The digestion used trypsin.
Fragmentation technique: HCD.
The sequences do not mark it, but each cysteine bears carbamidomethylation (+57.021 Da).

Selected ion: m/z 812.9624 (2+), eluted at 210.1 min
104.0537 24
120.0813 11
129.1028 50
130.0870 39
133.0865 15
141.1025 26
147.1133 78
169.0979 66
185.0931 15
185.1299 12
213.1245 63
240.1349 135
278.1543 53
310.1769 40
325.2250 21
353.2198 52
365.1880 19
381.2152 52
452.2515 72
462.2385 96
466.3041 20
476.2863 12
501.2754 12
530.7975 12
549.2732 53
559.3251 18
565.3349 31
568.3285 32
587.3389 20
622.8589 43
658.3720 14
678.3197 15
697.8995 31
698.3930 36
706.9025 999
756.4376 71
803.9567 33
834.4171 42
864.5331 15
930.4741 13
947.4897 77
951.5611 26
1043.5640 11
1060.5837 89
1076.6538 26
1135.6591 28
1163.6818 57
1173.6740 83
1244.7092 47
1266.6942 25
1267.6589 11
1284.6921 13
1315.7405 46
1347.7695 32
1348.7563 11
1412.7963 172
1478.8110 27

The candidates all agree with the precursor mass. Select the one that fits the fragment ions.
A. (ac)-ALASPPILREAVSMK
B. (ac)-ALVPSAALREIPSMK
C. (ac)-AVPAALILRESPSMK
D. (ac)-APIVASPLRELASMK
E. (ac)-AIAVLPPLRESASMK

Candidate C: (ac)-AVPAALILRESPSMK.

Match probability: 99%
Annotated peaks: y13^2 at 706.90 | y13 at 1412.80 | PAA internal at 240.13 | y4 at 462.24 | y9 at 1060.58 | y10 at 1173.67 | y1 at 147.11 | b5 at 452.25 | y14^2 at 756.44 | PA internal at 169.10 | b2 at 213.12 | b11 at 1163.68 | y5 at 549.27 | y2 at 278.15 | b4 at 381.22 | a4 at 353.22 | y1-H2O at 129.10 | y11 at 1244.71 | y12 at 1315.74 | y11^2 at 622.86 | y7 at 834.42 | b3 at 310.18 | y1-NH3 at 130.09 | y13-NH3^2 at 698.39 | precursor-H2O^2 at 803.96 | b13 at 1347.77 | y13-H2O^2 at 697.90 | b6 at 565.33 | b14 at 1478.81 | PA-CO internal at 141.10 | b10 at 1076.65 | imm. M at 104.05 | y10^2 at 587.34 | PAALI internal at 466.30 | y3 at 365.19 | SP internal at 185.09 | y6 at 678.32 | y12^2 at 658.37 | y8-NH3 at 930.47 | a2 at 185.13 | y9^2 at 530.80 | y9-NH3 at 1043.56